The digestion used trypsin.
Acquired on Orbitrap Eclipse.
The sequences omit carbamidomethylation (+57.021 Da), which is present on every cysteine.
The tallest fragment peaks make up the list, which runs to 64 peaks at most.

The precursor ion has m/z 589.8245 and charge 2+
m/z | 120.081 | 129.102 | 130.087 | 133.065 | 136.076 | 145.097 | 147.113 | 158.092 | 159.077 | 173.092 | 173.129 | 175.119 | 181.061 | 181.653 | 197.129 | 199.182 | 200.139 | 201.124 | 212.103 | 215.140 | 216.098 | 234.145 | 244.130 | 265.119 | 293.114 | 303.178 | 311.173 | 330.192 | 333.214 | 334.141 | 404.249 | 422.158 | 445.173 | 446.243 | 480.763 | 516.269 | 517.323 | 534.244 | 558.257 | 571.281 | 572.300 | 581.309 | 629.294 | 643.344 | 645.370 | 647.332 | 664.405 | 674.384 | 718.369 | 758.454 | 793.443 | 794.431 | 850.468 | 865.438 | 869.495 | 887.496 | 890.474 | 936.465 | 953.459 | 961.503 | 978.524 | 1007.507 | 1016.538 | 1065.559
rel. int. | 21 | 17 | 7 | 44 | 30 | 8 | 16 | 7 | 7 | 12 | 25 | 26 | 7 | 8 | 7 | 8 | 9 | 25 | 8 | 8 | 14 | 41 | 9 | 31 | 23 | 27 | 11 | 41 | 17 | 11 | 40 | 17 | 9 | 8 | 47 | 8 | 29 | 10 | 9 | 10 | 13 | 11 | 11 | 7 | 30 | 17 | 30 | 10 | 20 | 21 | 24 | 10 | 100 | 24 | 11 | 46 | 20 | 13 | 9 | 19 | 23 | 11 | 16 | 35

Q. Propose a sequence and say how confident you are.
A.
  LSQGEFIAVSK	0.99

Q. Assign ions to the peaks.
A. 850.468 (y8) | 480.763 (y9-H2O++) | 234.145 (y2) | 404.249 (y4) | 1065.559 (y10) | 664.405 (y6) | 201.124 (b2) | 173.129 (a2) | 793.443 (y7) | 978.524 (y9) | 120.081 (immonium F) | 961.503 (y9-NH3) | 129.102 (y1-H2O) | 333.214 (y3) | 147.113 (y1) | 311.173 (b3-H2O) | 581.309 (precursor-NH3++) | 334.141 (internal-GEF) | 130.087 (y1-NH3)

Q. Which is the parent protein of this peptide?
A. Carboxylic acid reductase (car, Q50631), residues 507 to 517.

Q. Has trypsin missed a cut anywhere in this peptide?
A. No missed sites.

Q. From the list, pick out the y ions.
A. y1, y2, y3, y4, y6, y7, y8, y9 and y10.